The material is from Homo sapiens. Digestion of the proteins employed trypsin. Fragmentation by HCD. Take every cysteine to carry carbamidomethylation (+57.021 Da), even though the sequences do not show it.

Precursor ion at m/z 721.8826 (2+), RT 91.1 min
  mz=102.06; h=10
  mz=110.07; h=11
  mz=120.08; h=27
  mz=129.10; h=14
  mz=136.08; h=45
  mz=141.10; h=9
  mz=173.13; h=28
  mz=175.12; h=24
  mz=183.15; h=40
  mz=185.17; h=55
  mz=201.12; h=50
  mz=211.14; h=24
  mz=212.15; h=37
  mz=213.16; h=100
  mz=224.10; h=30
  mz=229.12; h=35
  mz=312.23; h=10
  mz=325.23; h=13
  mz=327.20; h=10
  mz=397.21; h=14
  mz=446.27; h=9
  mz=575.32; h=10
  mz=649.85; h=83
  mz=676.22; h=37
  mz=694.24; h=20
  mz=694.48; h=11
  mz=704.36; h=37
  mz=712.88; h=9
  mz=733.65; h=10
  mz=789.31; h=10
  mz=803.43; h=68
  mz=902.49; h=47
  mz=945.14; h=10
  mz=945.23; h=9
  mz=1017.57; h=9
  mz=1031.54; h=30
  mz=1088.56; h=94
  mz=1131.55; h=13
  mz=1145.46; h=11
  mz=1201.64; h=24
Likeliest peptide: GSPLGEVVEQ[Deamidated]GITR
Certainty: confident, 99%
Runners-up: none in contention
Mods: deamidation on Q10; Species: Homo sapiens; Neutral mass: 1441.751 Da; Order taken from the database: G1-S2, G11-T13
Annotation: 102.06 -> imm E; 175.12 -> y_1; 183.15 -> internal PL-CO; 201.12 -> internal EV-CO; 211.14 -> internal PL; 224.10 -> b_3-H2O; 229.12 -> internal EV; 397.21 -> internal PLGE; 446.27 -> y_4; 575.32 -> y_5; 649.85 -> y_12++; 704.36 -> y_6; 712.88 -> parent-H2O++; 803.43 -> y_7; 902.49 -> y_8; 1031.54 -> y_9; 1088.56 -> y_10; 1201.64 -> y_11